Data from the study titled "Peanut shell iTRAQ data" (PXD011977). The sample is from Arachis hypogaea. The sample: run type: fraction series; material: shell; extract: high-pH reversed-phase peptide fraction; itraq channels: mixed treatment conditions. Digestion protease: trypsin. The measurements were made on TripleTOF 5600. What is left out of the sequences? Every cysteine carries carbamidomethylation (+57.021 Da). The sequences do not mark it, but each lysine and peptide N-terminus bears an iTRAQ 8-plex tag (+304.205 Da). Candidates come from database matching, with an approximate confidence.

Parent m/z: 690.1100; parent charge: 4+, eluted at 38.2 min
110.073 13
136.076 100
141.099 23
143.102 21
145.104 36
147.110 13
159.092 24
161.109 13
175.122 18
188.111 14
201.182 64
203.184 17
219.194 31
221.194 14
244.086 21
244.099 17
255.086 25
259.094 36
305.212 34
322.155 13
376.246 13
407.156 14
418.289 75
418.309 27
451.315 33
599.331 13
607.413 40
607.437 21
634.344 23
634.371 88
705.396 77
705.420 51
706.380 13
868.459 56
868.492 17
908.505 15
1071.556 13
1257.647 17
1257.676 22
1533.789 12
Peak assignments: 136.08 immonium Y, 159.09 immonium W, 175.12 y1, 305.21 cleaved tag, 407.16 internal DQY, 418.29 b1, 607.41 y2, 634.37 b3, 705.42 b4, 868.46 b5, 908.51 y5, 1071.56 y6, 1257.65 y7, 1533.79 y9
Best hit: ITDAYLDQYLWYEGDKR, probability 0.99
Modifications: only the fixed ones; Chemical formula: C113[13C]14H189N29[15N]2O37; Theoretical neutral mass: 2756.4271 Da; Error: -5.9 ppm; Intensity explained: 47%; Organism: Arachis hypogaea